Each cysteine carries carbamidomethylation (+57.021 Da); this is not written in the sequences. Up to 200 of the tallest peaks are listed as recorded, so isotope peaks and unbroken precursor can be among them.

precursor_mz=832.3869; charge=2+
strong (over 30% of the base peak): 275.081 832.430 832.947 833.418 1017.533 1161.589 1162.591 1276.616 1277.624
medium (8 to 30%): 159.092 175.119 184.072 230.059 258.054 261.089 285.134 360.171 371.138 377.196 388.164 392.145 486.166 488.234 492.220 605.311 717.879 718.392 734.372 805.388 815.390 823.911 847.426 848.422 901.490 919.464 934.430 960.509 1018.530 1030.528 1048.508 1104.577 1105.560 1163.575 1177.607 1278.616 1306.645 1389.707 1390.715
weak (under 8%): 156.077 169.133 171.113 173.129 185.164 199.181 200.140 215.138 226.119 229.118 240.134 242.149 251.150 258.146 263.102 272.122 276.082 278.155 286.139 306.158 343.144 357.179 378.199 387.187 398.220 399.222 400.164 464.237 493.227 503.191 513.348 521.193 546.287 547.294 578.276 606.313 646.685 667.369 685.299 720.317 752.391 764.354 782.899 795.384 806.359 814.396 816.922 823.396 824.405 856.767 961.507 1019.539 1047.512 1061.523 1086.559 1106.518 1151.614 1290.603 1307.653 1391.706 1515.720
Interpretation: CNLDGSGLEIIDAMR (secure, 99%)
Chemical formula: C67H114N20O25S2
Calculated mass: 1662.7705 Da
Precursor error: -6.8 ppm
Matched intensity: 49%
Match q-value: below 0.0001
Measured neutral mass: 1662.759 Da
Peak identities: 171.113 (GL internal); 175.119 (y_1); 229.118 (LD internal); 240.134 (SGL-18 internal); 258.054 (b_2-17); 258.146 (SGL internal); 275.081 (b_2); 276.082 (b_2 M+1); 286.139 (LDG internal); 306.158 (y_2); 360.171 (a_3); 371.138 (b_3-17); 377.196 (y_3); 378.199 (y_3 M+1); 387.187 (SGLE internal); 388.164 (b_3); 486.166 (b_4-17); 492.220 (y_4); 493.227 (y_4 M+1); 503.191 (b_4); 605.311 (y_5); 606.313 (y_5 M+1); 718.392 (y_6); 823.396 (prec-18^2); 847.426 (y_7); 848.422 (y_7 M+1); 960.509 (y_8); 961.507 (y_8 M+1); 1017.533 (y_9); 1018.530 (y_9 M+1); 1019.539 (y_9 M+2); 1086.559 (y_10-18); 1104.577 (y_10); 1161.589 (y_11); 1162.591 (y_11 M+1); 1276.616 (y_12); 1277.624 (y_12 M+1); 1389.707 (y_13); 1390.715 (y_13 M+1)

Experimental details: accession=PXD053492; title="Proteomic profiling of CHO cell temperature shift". The sample was prepared from Cricetulus griseus. Sample conditions: strain: CHO-K1 (monoclonal antibody producing); material: cells; medium: SFM-II; treatment: 37 °C (no shift). Digest: trypsin. Fragment spectra were generated by HCD and measured on Orbitrap Eclipse.